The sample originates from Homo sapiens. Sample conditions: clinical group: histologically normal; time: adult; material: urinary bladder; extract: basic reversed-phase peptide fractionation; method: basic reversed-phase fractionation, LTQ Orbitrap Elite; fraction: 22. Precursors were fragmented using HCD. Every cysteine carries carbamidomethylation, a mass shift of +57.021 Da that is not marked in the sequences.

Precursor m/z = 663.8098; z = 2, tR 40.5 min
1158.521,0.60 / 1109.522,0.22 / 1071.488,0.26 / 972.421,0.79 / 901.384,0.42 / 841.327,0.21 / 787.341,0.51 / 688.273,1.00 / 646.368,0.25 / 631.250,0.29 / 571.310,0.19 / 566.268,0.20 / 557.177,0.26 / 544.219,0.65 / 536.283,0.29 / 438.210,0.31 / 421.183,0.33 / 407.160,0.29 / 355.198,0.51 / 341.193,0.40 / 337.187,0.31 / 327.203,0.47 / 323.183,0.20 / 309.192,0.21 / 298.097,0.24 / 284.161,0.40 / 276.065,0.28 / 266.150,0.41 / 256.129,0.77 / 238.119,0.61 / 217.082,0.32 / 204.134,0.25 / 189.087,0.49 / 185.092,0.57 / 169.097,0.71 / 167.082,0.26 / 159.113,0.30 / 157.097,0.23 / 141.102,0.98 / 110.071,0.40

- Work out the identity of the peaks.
  y3 407.160 | y4 544.219 | y5 631.250 | y6 688.273 | y7 787.341 | y8 901.384 | y9 972.421 | y10 1071.488 | y11 1158.521 | b2 169.097 | b3 256.129 | b4 355.198 | b3-H2O 238.119 | b4-H2O 337.187 | a2 141.102 | a4 327.203 | int. VG 157.097 | int. PS-H2O 167.082 | int. PS 185.092 | int. PSV-H2O 266.150 | int. CD 276.065 | int. PSV 284.161 | int. HC 298.097 | imm H 110.071

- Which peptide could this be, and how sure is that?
  APSVANVGSHCDL, probability 99%